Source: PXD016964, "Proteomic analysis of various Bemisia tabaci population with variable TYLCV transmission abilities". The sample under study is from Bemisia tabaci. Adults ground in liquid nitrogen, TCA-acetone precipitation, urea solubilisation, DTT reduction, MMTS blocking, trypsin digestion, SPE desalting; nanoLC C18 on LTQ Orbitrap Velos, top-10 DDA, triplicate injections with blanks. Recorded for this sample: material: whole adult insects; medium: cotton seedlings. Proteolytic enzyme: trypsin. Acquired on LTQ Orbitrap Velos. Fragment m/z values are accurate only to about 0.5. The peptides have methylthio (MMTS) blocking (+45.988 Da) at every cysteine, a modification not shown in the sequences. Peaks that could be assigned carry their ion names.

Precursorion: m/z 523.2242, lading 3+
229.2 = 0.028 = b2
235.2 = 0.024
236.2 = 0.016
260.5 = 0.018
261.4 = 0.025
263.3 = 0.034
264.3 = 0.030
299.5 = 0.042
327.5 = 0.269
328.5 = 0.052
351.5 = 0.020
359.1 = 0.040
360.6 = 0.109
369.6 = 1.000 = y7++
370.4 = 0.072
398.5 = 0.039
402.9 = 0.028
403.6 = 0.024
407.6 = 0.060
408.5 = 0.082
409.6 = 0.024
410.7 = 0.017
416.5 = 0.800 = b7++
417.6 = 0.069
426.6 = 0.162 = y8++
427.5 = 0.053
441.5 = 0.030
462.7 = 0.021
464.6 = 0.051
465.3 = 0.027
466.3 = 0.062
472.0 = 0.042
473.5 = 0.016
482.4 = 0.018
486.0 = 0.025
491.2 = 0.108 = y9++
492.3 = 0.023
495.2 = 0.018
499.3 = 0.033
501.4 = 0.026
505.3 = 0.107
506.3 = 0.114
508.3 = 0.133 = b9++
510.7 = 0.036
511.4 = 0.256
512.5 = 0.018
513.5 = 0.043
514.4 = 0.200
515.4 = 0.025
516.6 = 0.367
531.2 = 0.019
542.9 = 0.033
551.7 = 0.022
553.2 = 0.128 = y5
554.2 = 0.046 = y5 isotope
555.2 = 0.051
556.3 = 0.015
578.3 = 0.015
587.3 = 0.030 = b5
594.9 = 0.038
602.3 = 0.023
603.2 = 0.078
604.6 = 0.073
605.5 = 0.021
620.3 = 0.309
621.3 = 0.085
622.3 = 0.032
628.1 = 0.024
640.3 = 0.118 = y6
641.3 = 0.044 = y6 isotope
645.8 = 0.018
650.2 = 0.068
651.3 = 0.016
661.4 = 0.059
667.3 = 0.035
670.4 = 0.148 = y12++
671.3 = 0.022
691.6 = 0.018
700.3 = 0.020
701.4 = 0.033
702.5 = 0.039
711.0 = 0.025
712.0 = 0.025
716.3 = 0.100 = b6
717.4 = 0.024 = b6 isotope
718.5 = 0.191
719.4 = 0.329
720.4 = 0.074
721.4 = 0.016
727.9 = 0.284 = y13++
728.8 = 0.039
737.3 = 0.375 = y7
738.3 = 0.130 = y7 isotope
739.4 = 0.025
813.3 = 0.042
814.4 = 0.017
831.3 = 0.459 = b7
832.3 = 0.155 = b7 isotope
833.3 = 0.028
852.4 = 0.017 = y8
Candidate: IDKDDEDPSSGMMK - 0.99
Monoisotopic mass: 1566.6542 Da; Mass error: -2.2 ppm; Backbone bonds with an ion: 7 of 13; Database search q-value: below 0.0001; Protein match: Calcyclin-binding protein (BEMITA_LOCUS4560, A0A9P0C942); Residues: 182-195; Species: Bemisia tabaci; Observed mass: 1566.651 Da; Order not fixed by the main ion series: K3-D5, S10-K14